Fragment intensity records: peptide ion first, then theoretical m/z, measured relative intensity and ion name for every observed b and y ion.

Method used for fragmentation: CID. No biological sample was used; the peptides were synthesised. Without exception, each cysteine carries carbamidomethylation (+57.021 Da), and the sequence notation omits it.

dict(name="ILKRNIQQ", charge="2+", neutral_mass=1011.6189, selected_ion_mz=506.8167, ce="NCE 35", mz=[393.733, 866.557, 433.782, 450.275, 786.458, 738.498, 658.363, 227.175, 625.414, 147.076, 275.135, 355.270, 369.753, 329.685, 899.542], ab=[100.0, 94.3, 88.6, 88.6, 88.6, 65.7, 48.6, 22.9, 14.3, 11.4, 11.4, 11.4, 8.6, 5.7, 5.7], ion=["y6++", "b7", "b7++", "y7++", "y6", "b6", "y5", "b2", "b5", "y1", "y2", "b3", "b6++", "y5++", "y7"])

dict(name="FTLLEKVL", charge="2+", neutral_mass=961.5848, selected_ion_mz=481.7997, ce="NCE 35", mz=[714.476, 831.497, 601.392, 249.123, 416.252, 231.170, 732.429, 488.308, 357.742, 359.265, 604.334, 362.207, 475.292, 815.524, 366.718, 408.265], ab=[100.0, 84.0, 47.0, 46.0, 20.0, 19.0, 15.0, 14.0, 13.0, 12.0, 12.0, 10.0, 10.0, 5.0, 4.0, 2.0], ion=["y6", "b7", "y5", "b2", "b7++", "y2", "b6", "y4", "y6++", "y3", "b5", "b3", "b4", "y7", "b6++", "y7++"])

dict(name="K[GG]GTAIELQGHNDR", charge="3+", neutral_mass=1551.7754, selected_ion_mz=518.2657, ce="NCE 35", mz=[506.775, 598.269, 627.315, 655.826, 420.210, 714.378, 300.167, 576.791, 689.839, 541.248, 726.328, 404.189, 484.731, 585.336, 827.462, 271.128, 363.668, 175.119, 575.304, 401.214, 472.251, 839.412, 414.235, 357.693, 478.264, 290.146, 632.326, 955.521, 968.454, 1012.542], ab=[100.0, 98.0, 79.0, 77.0, 70.0, 62.0, 50.0, 46.0, 45.0, 44.0, 31.0, 24.0, 21.0, 21.0, 15.0, 14.0, 14.0, 13.0, 13.0, 11.0, 10.0, 10.0, 8.0, 5.0, 5.0, 4.0, 4.0, 4.0, 4.0, 2.0], ion=["b9++", "y5", "y11++", "y12++", "y7++", "b6", "b2", "y10++", "b12++", "y4", "y6", "y3", "y8++", "b5", "b7", "y4++", "y6++", "y1", "b10++", "b3", "b4", "y7", "b7++", "b6++", "b8++", "y2", "b11++", "b8", "y8", "b9"])

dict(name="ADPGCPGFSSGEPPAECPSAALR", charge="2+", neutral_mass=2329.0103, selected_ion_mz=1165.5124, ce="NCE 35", mz=[915.428, 774.393, 976.383, 802.319, 614.362, 995.443, 1354.642, 1528.706, 903.435, 1829.849, 1071.525, 501.176, 1441.674, 1356.552, 889.351, 1129.994, 1168.578, 1556.632, 974.472, 1033.404, 1297.620, 1023.954, 1427.590, 1716.663, 430.277, 584.793, 598.229, 1259.500, 359.240, 517.309, 655.250, 677.825, 721.341, 838.391, 866.902, 1675.774, 1971.785, 341.146, 649.314, 1732.796, 1813.716], ab=[100.0, 59.0, 52.0, 24.0, 23.0, 20.0, 17.0, 17.0, 16.0, 16.0, 15.0, 13.0, 13.0, 11.0, 10.0, 9.0, 8.0, 8.0, 7.0, 7.0, 7.0, 6.0, 6.0, 5.0, 3.0, 3.0, 3.0, 3.0, 2.0, 2.0, 2.0, 2.0, 2.0, 2.0, 2.0, 2.0, 2.0, 1.0, 1.0, 1.0, 1.0], ion=["y18++", "y7", "b10", "b8", "y6", "y19++", "y13", "y15", "y8", "y18", "y10", "b5", "y14", "b14", "b9", "y22++", "y11", "b16", "y9", "b11", "y12", "y20++", "b15", "b17", "y4", "y11++", "b6", "b13", "y3", "y5", "b7", "y13++", "y14++", "y16++", "y17++", "y16", "b20", "b4", "y12++", "y17", "b18"])

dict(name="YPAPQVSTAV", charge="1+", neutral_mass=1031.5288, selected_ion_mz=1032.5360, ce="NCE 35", mz=[701.383, 915.457, 656.340, 772.420, 844.420, 743.372, 557.272, 476.271, 869.473, 332.160, 429.213], ab=[100.0, 96.0, 56.0, 20.0, 18.0, 15.0, 12.0, 11.0, 11.0, 4.0, 4.0], ion=["y7", "b9", "b6", "y8", "b8", "b7", "b5", "y5", "y9", "b3", "b4"])

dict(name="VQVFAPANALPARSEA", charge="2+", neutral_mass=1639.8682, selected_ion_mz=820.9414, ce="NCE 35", mz=[1096.575, 630.321, 1011.562, 776.418, 1167.612, 1314.680, 545.308, 707.378, 743.405, 1413.749, 898.478, 327.203, 713.398, 474.271, 500.265, 548.791, 711.896, 928.485, 771.407, 814.442, 462.231, 584.309, 657.844, 999.522, 533.268, 642.361, 668.380, 1108.615, 1179.652, 1335.753], ab=[100.0, 66.0, 40.0, 38.0, 26.0, 19.0, 16.0, 15.0, 14.0, 11.0, 8.0, 6.0, 6.0, 5.0, 5.0, 5.0, 5.0, 5.0, 4.0, 4.0, 3.0, 3.0, 3.0, 3.0, 2.0, 2.0, 2.0, 2.0, 2.0, 1.0], ion=["y11", "y6", "b10", "b15++", "y12", "y13", "b5", "y14++", "y7", "y14", "b9", "b3", "b7", "b4", "y10++", "y11++", "b14++", "y9", "y15++", "y8", "y4", "y12++", "y13++", "y10", "y5", "b6", "b13++", "b11", "b12", "b13"])

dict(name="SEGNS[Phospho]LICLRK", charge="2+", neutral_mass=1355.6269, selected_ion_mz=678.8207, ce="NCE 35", mz=[570.783, 576.329, 689.413, 802.497, 416.298, 303.214, 605.768, 1210.529, 388.146, 485.251, 635.305, 217.082, 542.273, 969.495, 274.103, 668.229, 781.313, 401.752, 555.145, 941.343, 1054.427, 1140.559, 345.210], ab=[100.0, 90.0, 30.0, 29.0, 16.0, 15.0, 10.0, 10.0, 9.0, 9.0, 9.0, 7.0, 7.0, 7.0, 4.0, 4.0, 4.0, 3.0, 2.0, 2.0, 2.0, 2.0, 1.0], ion=["y9++", "y4", "y5", "y6", "y3", "y2", "b10++", "b10", "b4", "y7++", "y10++", "b2", "y8++", "y7", "b3", "b6", "b7", "y6++", "b5", "b8", "b9", "y9", "y5++"])

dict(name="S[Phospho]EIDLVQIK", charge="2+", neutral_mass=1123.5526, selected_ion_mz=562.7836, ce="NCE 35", mz=[715.435, 487.324, 388.255, 410.132, 828.519, 600.408, 638.243, 244.166, 525.159, 737.312, 260.197, 414.763, 978.454, 300.708, 297.048, 865.370, 479.284, 358.221], ab=[100.0, 99.0, 77.0, 56.0, 33.0, 29.0, 23.0, 22.0, 21.0, 19.0, 17.0, 16.0, 16.0, 11.0, 7.0, 6.0, 3.0, 2.0], ion=["y6", "y4", "y3", "b3", "y7", "y5", "b5", "y4++", "b4", "b6", "y2", "y7++", "b8", "y5++", "b2", "b7", "y8++", "y6++"])

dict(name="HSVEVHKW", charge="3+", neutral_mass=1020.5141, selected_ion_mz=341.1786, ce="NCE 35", mz=[285.163, 453.209, 409.219, 470.251, 442.735, 235.629, 324.167, 333.192, 225.098, 276.642, 552.278, 569.319, 205.097, 399.219, 698.362, 227.108, 349.685], ab=[100.0, 48.0, 27.0, 22.0, 19.0, 16.0, 12.0, 8.0, 6.0, 4.0, 4.0, 4.0, 3.0, 3.0, 2.0, 1.0, 1.0], ion=["y4++", "b4", "b7++", "y3", "y7++", "y3++", "b3", "y2", "b2", "b5++", "b5", "y4", "y1", "y6++", "y5", "b4++", "y5++"])

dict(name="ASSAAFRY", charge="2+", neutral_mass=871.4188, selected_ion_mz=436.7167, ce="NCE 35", mz=[485.251, 556.288, 691.352, 714.357, 182.081, 388.183, 357.682, 627.325, 159.076, 317.146, 338.182, 346.180, 535.251, 401.198], ab=[100.0, 95.2, 81.0, 66.7, 47.6, 42.8, 38.1, 28.6, 19.0, 19.0, 19.0, 19.0, 9.5, 4.8], ion=["y3", "y4", "b7", "y6", "y1", "b5", "y6++", "y5", "b2", "b4", "y2", "b7++", "b6", "y7++"])

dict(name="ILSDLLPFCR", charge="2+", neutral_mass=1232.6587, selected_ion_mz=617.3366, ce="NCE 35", mz=[579.271, 655.403, 1007.498, 692.355, 542.318, 560.795, 429.234, 227.175, 504.253, 805.439, 920.466, 314.207, 482.218, 752.455, 1059.554, 1120.582], ab=[100.0, 45.0, 32.0, 28.0, 24.0, 12.0, 9.0, 7.0, 7.0, 7.0, 5.0, 3.0, 3.0, 3.0, 2.0, 1.0], ion=["y4", "b6", "y8", "y5", "b5", "y9++", "b4", "b2", "y8++", "y6", "y7", "b3", "y3", "b7", "b9", "y9"])